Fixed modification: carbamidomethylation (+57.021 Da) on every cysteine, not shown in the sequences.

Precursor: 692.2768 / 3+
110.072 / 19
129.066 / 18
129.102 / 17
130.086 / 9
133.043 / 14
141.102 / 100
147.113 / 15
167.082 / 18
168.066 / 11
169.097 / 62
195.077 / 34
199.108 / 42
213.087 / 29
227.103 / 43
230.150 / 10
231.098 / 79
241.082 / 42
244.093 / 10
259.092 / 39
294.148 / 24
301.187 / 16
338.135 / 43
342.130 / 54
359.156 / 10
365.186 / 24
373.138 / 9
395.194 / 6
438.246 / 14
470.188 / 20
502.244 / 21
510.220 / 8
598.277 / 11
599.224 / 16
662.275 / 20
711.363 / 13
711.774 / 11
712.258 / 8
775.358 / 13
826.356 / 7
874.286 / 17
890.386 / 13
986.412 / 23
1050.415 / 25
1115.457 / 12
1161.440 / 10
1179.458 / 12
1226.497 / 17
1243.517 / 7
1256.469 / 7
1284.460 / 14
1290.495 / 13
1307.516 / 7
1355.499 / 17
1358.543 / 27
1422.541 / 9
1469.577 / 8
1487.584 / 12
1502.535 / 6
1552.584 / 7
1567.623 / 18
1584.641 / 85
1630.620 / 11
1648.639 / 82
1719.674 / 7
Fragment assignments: Imm-H = 110.072, y1-H2O = 129.102, y1-NH3 = 130.086, Imm-C(cam) = 133.043, y1 = 147.113, y2-CH4SO = 230.150, a2 = 231.098, b2-H2O = 241.082, b2 = 259.092, y2 = 294.148, y3-CH4SO = 301.187, b3-H2O = 338.135, internal PED = 342.130, y3 = 365.186, internal EDQ = 373.138, internal EPAP = 395.194, y4-CH4SO = 438.246, internal PEDQ = 470.188, y4 = 502.244, internal PAPED = 510.220, y5-CH4SO = 598.277, y5 = 662.275, y6-CH4SO = 711.363, y11++ = 711.774, y6 = 775.358, y7 = 890.386, y8-CH4SO = 986.412, y8 = 1050.415, y9-CH4SO = 1115.457, y9-H2O = 1161.440, y9 = 1179.458, y10-CH4SO = 1243.517, y10-NH3 = 1290.495, y10 = 1307.516, y11-CH4SO = 1358.543, y11 = 1422.541, y12-CH4SO = 1487.584, y13-CH4SO = 1584.641, y13-H2O = 1630.620, y13 = 1648.639, y14 = 1719.674
Best match: EEPAPEDQECDLCHAM[Oxidation]K
Certainty: confident
Mods: oxidation on M16
Theoretical neutral mass: 2073.8078 Da
Share of listed intensity explained: 64%
Bond coverage: 14 of 16
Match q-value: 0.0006
Precursor neutral mass: 2073.809 Da

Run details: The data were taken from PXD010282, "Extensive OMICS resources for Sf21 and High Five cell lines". The study covers Spodoptera frugiperda and Trichoplusia ni. Sample conditions: strain: Sf21; material: cells; extract: tryptic peptides, high pH reversed-phase prefractionated; method: MaxQuant Andromeda peak list, HCD FTMS. The enzyme used for digestion was trypsin. Processing: isotope clusters collapsed and converted to charge 1; other peaks left as measured.